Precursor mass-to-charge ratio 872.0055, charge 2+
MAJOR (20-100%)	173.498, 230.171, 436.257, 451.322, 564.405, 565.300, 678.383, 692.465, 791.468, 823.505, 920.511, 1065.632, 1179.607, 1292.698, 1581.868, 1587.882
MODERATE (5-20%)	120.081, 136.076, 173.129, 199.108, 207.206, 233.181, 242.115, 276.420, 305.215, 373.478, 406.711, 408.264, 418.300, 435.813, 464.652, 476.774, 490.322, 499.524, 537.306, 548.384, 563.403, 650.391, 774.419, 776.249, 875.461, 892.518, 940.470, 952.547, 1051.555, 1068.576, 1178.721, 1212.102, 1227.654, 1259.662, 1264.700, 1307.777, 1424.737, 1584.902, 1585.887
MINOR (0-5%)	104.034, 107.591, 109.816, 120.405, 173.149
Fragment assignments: {"305.215": "tag ion", "408.264": "a1", "436.257": "b1", "451.322": "y1", "476.774": "y5^2", "537.306": "a2", "564.405": "y2", "565.300": "b2", "650.391": "a3", "678.383": "b3", "692.465": "y3", "791.468": "b4", "823.505": "y4", "892.518": "a5", "920.511": "b5", "952.547": "y5", "1051.555": "b6", "1065.632": "y6", "1178.721": "y7", "1179.607": "b7", "1264.700": "a8", "1292.698": "b8"}
Likeliest peptide: (tmtpro)-MEILEMQLK(tmtpro) - firm
Mods: a TMTpro tag on the N-terminus and a TMTpro tag on K9; Chemical formula: C65[13C]14H137N13[15N]4O21S2; Calculated mass: 1741.9967 Da; Error: -0.2 ppm; Matched intensity: 56%; Bonds covered: 8 of 8; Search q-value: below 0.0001; Order not shown by the fragments: none

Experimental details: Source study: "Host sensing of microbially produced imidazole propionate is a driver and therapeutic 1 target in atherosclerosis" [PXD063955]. Sample origin: Mus musculus. Protease used: trypsin. Recorded with HCD fragmentation (instrument: Orbitrap Fusion).